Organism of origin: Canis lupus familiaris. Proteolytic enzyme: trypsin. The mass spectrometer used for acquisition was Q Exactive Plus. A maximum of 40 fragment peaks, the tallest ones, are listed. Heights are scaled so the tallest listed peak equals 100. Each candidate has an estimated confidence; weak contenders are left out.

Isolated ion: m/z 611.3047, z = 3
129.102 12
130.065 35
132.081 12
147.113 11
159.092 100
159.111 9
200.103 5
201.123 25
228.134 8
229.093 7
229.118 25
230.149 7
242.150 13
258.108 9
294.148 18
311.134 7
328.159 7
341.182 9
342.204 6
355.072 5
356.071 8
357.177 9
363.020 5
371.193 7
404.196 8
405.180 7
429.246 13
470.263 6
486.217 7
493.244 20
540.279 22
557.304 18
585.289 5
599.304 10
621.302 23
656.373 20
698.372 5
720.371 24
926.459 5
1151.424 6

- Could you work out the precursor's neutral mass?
  1830.892 Da [(m/z − 1.00728) × 3].

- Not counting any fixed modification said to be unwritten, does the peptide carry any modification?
  Yes, it carries oxidation on M14.

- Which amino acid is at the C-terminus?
  Lysine, written K.

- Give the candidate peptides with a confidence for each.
  LDLQEVNNWVQAQM[+15.9949]K - 0.99

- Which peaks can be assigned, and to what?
  y1-H2O+ (129.102) | y1+ (147.113) | Imm-W (159.092) | internal QA (200.103) | a2+ (201.123) | internal VQ (228.134) | internal NN (229.093) | b2+ (229.118) | y2-CH4SO+ (230.149) | internal LQ (242.150) | internal QE (258.108) | y2+ (294.148) | internal VNN (328.159) | b3+ (342.204) | internal DLQ (357.177) | internal LQE (371.193) | y3-H2O+ (404.196) | y3-NH3+ (405.180) | y4-CH4SO+ (429.246) | b4+ (470.263) | internal DLQE (486.217) | y4+ (493.244) | y5-CH4SO+ (557.304) | b5+ (599.304) | y5+ (621.302) | y6-CH4SO+ (656.373) | b6+ (698.372) | y6+ (720.371) | b8+ (926.459)

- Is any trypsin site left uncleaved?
  Missed cleavages: none.

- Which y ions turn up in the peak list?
  y1, y2, y4, y5 and y6.